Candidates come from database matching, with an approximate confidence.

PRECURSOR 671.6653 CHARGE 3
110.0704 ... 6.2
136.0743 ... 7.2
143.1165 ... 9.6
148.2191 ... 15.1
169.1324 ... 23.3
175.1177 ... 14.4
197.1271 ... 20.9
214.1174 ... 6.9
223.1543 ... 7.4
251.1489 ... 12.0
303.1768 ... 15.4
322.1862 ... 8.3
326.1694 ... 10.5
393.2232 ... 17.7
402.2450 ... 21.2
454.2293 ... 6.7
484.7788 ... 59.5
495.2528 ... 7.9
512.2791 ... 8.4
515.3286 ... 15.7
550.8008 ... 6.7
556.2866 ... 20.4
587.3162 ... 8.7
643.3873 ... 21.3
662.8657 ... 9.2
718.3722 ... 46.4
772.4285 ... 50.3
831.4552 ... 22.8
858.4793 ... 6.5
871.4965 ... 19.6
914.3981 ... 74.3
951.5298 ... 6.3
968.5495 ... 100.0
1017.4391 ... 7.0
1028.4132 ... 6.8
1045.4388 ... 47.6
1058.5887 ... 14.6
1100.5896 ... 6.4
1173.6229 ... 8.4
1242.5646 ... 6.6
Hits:
#1 HLAAYNEDMPVEQLVQR (prob. 0.99)
Monoisotopic mass: 2011.9786 Da
Explained intensity: 76%
Backbone bonds with an ion: 13 of 16
Measured neutral mass: 2011.974 Da
Peptide ends: one end was not made by the enzyme
Order not shown by the fragments: H1-L2, N6-D8
Fragment matches:
110.0704 ... 6.2 "immonium H"
136.0743 ... 7.2 "immonium Y"
143.1165 ... 9.6 "?"
148.2191 ... 15.1 "?"
169.1324 ... 23.3 "int(PV-CO)"
175.1177 ... 14.4 "y1"
197.1271 ... 20.9 "int(PV)"
214.1174 ... 6.9 "?"
223.1543 ... 7.4 "a2"
251.1489 ... 12.0 "b2"
303.1768 ... 15.4 "y2"
322.1862 ... 8.3 "b3"
326.1694 ... 10.5 "int(PVE)"
393.2232 ... 17.7 "b4"
402.2450 ... 21.2 "y3"
454.2293 ... 6.7 "int(PVEQ)"
484.7788 ... 59.5 "y8²⁺"
495.2528 ... 7.9 "?"
512.2791 ... 8.4 "?"
515.3286 ... 15.7 "y4"
550.8008 ... 6.7 "?"
556.2866 ... 20.4 "b5"
587.3162 ... 8.7 "?"
643.3873 ... 21.3 "y5"
662.8657 ... 9.2 "?"
718.3722 ... 46.4 "?"
772.4285 ... 50.3 "y6"
831.4552 ... 22.8 "?"
858.4793 ... 6.5 "?"
871.4965 ... 19.6 "y7"
914.3981 ... 74.3 "b8"
951.5298 ... 6.3 "y8-NH3"
968.5495 ... 100.0 "y8"
1017.4391 ... 7.0 "a9"
1028.4132 ... 6.8 "b9-NH3"
1045.4388 ... 47.6 "b9"
1058.5887 ... 14.6 "?"
1100.5896 ... 6.4 "?"
1173.6229 ... 8.4 "?"
1242.5646 ... 6.6 "?"

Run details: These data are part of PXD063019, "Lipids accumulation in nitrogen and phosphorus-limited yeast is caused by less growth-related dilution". The study's record names Yarrowia lipolytica and Rhodotorula toruloides. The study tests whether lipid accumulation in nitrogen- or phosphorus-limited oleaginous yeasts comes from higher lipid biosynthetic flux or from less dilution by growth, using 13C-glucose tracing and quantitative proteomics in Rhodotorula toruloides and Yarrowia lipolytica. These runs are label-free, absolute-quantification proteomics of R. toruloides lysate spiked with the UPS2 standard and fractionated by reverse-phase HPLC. Sample conditions: strain: IFO0880; material: cells; method: label-free data-dependent acquisition, Orbitrap Fusion Lumos. Enzyme used for proteolysis: trypsin. Fragmentation by HCD.